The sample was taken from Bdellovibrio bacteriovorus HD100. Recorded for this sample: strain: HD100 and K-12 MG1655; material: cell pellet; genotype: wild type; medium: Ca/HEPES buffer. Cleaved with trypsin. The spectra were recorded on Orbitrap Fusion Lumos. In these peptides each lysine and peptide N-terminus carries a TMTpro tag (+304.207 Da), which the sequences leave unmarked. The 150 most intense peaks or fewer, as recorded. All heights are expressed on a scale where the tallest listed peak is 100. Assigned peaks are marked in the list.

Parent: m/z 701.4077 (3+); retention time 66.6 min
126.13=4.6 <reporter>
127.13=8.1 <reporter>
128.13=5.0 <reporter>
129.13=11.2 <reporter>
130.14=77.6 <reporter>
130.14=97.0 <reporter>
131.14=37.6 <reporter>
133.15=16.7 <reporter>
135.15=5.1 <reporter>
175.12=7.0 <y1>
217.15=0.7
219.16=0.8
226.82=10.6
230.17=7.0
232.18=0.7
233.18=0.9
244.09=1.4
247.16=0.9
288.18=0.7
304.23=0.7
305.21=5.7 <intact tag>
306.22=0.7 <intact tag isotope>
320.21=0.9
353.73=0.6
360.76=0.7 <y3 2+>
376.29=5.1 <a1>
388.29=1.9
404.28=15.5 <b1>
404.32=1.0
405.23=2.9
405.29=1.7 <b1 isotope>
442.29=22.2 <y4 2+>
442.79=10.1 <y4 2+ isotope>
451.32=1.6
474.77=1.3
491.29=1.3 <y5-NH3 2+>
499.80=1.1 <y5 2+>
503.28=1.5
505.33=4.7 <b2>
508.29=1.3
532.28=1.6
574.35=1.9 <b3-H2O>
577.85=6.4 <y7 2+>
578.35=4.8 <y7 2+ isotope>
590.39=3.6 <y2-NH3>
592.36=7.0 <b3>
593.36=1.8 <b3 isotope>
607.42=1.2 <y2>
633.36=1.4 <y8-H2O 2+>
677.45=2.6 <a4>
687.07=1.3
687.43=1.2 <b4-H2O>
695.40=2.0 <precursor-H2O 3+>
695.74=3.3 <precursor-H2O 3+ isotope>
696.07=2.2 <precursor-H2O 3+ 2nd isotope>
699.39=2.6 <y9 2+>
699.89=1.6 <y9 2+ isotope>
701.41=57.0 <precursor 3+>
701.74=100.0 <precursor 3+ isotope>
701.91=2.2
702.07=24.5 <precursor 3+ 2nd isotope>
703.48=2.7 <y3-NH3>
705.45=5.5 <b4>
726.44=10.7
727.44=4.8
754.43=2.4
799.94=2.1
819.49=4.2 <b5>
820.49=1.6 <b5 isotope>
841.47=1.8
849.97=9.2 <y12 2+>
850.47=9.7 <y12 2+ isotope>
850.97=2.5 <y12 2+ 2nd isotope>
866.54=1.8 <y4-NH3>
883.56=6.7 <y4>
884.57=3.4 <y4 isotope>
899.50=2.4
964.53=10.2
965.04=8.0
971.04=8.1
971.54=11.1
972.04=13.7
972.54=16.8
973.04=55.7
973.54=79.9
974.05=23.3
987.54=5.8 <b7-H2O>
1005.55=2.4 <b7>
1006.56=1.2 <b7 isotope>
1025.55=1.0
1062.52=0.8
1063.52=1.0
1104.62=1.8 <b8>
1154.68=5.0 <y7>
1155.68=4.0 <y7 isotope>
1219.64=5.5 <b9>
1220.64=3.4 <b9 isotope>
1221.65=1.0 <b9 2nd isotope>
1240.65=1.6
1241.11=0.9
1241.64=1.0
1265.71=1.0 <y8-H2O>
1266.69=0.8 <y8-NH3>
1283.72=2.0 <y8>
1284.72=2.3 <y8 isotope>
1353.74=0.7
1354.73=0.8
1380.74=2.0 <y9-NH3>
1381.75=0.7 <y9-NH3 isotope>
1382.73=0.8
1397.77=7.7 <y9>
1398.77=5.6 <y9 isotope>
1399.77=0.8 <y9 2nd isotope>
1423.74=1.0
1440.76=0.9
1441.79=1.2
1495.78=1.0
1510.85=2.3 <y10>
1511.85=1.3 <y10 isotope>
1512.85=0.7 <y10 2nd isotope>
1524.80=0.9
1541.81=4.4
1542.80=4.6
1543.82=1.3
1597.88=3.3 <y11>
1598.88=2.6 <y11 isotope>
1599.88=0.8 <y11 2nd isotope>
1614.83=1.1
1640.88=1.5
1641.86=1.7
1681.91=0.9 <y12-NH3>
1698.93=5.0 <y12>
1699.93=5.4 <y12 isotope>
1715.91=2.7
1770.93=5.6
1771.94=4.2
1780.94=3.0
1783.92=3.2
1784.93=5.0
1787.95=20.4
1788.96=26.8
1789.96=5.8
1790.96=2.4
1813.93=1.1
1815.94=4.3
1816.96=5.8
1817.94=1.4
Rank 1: VTSINEGVDYLKR
Confidence in the match: firm, 99%
Modified residues: only the fixed ones
Monoisotopic mass: 2101.2028 Da
Error: -0.8 ppm
Intensity explained: 62%
Cleavages seen: 12 of 12
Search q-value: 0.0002
Measured neutral mass: 2101.201 Da
Residues the ladder does not order: none